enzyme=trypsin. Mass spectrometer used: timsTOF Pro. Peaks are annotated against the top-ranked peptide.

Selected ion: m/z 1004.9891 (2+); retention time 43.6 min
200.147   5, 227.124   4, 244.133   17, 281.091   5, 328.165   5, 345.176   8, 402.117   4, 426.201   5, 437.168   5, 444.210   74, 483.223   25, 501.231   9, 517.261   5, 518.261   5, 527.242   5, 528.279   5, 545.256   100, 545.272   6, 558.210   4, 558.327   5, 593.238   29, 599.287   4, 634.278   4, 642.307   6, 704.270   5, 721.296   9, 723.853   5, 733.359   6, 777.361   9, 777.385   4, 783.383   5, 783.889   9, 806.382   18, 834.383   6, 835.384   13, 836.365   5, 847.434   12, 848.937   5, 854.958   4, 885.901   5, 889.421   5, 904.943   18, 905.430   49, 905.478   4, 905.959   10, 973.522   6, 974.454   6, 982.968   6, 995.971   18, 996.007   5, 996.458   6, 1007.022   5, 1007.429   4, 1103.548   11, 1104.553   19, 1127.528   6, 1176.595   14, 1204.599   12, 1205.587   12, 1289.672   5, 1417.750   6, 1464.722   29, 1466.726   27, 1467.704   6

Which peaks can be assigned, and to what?
ion	m/z
y4	593.238
y5	721.296
y6	834.383
y7	905.430
y9	1103.548
y10	1204.599
y12	1464.722
y13^2+	783.383
y14^2+	847.434
y15^2+	904.943
b4	444.210
b5	545.256
b6	642.307
b10	1104.553
y5-NH3	704.270
y12-H2O^2+	723.853
b4-H2O	426.201
b5-H2O	527.242
a5	517.261
precursor-H2O^2+	995.971
precursor-NH3^2+	996.458
internal-DKT	345.176
y13^2+ iso1	783.889

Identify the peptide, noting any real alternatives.
AEDKTPYTVVALQEC[Carbamidomethyl]ER (confident)

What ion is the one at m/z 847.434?
Ion y14^2+ is the peak at m/z 847.434: the last 14 residues (KTPYTVVALQECER), charge 2+.

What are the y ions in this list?
y4, y5, y6, y7, y9, y10, y12, y13, y14 and y15.

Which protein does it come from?
Dynein beta chain, ciliary (EDS130_LOCUS5098, A0A813T3S5, Adineta ricciae), residues 4317 to 4333 (not unique: other genes encoding it, 8).